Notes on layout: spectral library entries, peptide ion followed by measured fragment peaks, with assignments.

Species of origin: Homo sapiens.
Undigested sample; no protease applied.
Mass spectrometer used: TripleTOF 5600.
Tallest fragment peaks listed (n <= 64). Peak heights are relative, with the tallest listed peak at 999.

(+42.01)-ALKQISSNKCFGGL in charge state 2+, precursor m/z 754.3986
120.081 220 immonium F
129.103 870
136.073 163
205.096 155
228.133 73 y3-H2O
242.181 239
313.150 78
319.113 105
355.234 114 b3
370.257 82
401.238 77
443.236 99
451.226 100
451.239 84
453.227 68
465.271 224
465.284 207 b4-H2O
465.298 89
483.282 170
483.297 347 b4
520.208 73
520.234 83
596.376 88 b5
596.385 112
624.325 103 y6
633.283 94
641.331 96 y12^2
738.384 83
744.325 119
776.408 74
780.361 90
825.396 111 y8
912.398 113
912.407 226
912.423 365 y9
912.441 166
912.449 148
912.459 97
965.644 70
1012.597 84 b9
1025.491 117
1025.501 151 y10
1025.519 198
1025.533 141
1025.543 71
1025.555 121
1039.432 71
1135.549 86 y11-H2O
1135.573 98
1136.533 154 y11-NH3
1136.567 101
1153.529 111
1153.543 148
1153.555 111
1153.573 74 y11
1281.656 76 y12
1489.751 107
1507.730 163
1507.754 999
1507.777 638
1507.793 698 precursor
1507.811 871
1815.793 86
2048.912 79
Certainty: 99%

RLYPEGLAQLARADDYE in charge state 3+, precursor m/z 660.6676
120.081 57
129.104 53
136.077 201 immonium Y
148.063 145 y1
225.170 66
259.095 56
311.121 101 y2
399.226 64
433.252 137 b3
433.265 79
642.318 73 b5-NH3
642.341 61
688.383 57 a6
716.344 101
716.357 174
716.367 214 b6
716.380 333
716.393 188
738.361 107
738.382 134
768.317 58 y6
770.390 94
801.439 118
801.456 91
801.470 224
829.441 252
829.458 325 b7
829.485 92
835.912 81
839.339 254
839.361 238 y7
839.388 87
841.416 54
872.522 84
900.488 127 b8
900.501 132
914.526 57
952.420 86
952.436 145 y8
952.450 111
952.463 136
994.467 69
1028.534 102
1028.558 146 b9
1028.582 130
1042.594 67
1063.473 69 y9-NH3
1065.499 110
1065.524 69
1080.465 63
1080.494 127 y9
1080.518 75
1141.637 75 b10
1368.783 81 b12
1439.799 58 b13
1554.822 133
1554.848 94 b14
1554.878 87
1597.889 82
1669.863 999 b15
1831.933 377
1832.866 69
1832.963 162 b16
1832.978 145
Certainty: 99%

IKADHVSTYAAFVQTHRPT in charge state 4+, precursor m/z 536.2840
110.073 54 immonium H
120.082 101 immonium F
129.104 145
136.078 78 immonium Y
217.119 51 y2
219.151 25
237.129 41
277.145 29
306.118 25
324.131 70 int ADH
373.222 44 y3
395.216 27 int THR
423.189 28 int STYA
423.202 38 int ADHV
452.228 37 int KADH
480.232 27
493.267 28 y8^2
510.276 113 y4
510.296 48
523.274 25 int QTHR
565.284 53
565.320 111 b5
611.331 201 y5
611.360 37
636.385 29 a6
664.370 49 b6
721.344 51
721.364 56 y6-H2O
722.363 63 y6-NH3
722.378 35
739.353 41
739.376 173 y6
774.346 28
838.454 111 y7
838.475 66
916.429 48
973.482 45
985.503 35
985.523 72 y8
985.541 62
1044.521 39
1056.537 26
1056.555 82 y9
1056.582 52
1073.628 29
1086.567 58 b10
1127.562 49
1127.585 25
1127.603 74 y10
1157.579 78
1157.600 62 b11
1290.674 52 y11
1304.661 54 b12
1391.696 25 y12
1391.754 40
1477.773 314
1477.826 129
1577.817 27 y14
1900.047 29
1900.930 150 y17
2029.039 105 y18
2029.113 26
2123.125 80
2141.118 999
Certainty: 99%

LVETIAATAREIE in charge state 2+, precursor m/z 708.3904
136.073 186
159.092 137
185.163 493 a2
213.157 306 b2
213.164 128
215.138 236
231.092 224
257.195 178
326.175 239
425.221 256
425.238 177 b4-H2O
425.258 240
443.245 178 b4
556.336 171 b5
617.341 158
694.298 141
718.370 264 y6
718.381 208
718.389 308
789.388 155
789.396 269
789.405 394 y7
789.418 309
789.427 135
789.435 212
842.434 201 y8-H2O
860.410 378
860.431 863
860.441 563
860.453 999 y8
860.465 939
860.476 753
860.489 258
885.502 177
941.534 138
973.517 202
973.526 284 y9
973.537 142
973.547 142
1074.563 292
1074.584 230 y10
1074.596 253
1074.609 356
1074.628 146
1155.623 258 b11
1155.655 172
1155.670 128
1185.635 159
1203.609 368
1203.619 172 y11
1203.633 498
1203.642 347
1203.651 174
1203.668 215
1233.618 131
1295.574 139
1369.572 135
1415.749 177
1683.839 171
1719.780 165
1719.987 135
2147.075 232
2405.357 168
2405.382 140
Certainty: 99%

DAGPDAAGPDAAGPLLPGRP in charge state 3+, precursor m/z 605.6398
101.074 47
155.080 56
183.148 89
211.144 103
226.121 76
266.157 46
268.167 82 int GPL
270.110 101 int GPD
284.123 64 int PDA
294.154 61
311.184 120 y3-H2O
329.193 97 y3
329.209 49
331.230 52
341.140 57
341.149 99 b4
402.278 48
409.211 76
409.223 68 y4-NH3
412.186 88
425.166 185
426.248 999 y4
509.193 43 b6-H2O
509.206 62
539.325 244 y5
539.339 188
572.369 56
572.386 82
598.240 53
598.253 64 b7
643.410 107
643.426 71
652.409 85 y6
652.423 102
652.446 55
677.284 43
749.470 427 y7
749.485 167
749.506 72
806.469 116
806.483 117 y8
806.494 158
806.507 157
813.507 77
813.531 55
867.355 69 b10
870.505 63
870.526 171
870.544 251
870.578 67
877.541 60 y9
920.389 45 b11-H2O
938.371 64
938.384 52 b11
938.406 74
981.578 59
998.592 45
1009.413 77 b12
1009.433 58
1048.440 62 b13-H2O
1066.429 150 b13
1066.461 177
1066.487 73
1276.545 53
Certainty: 99%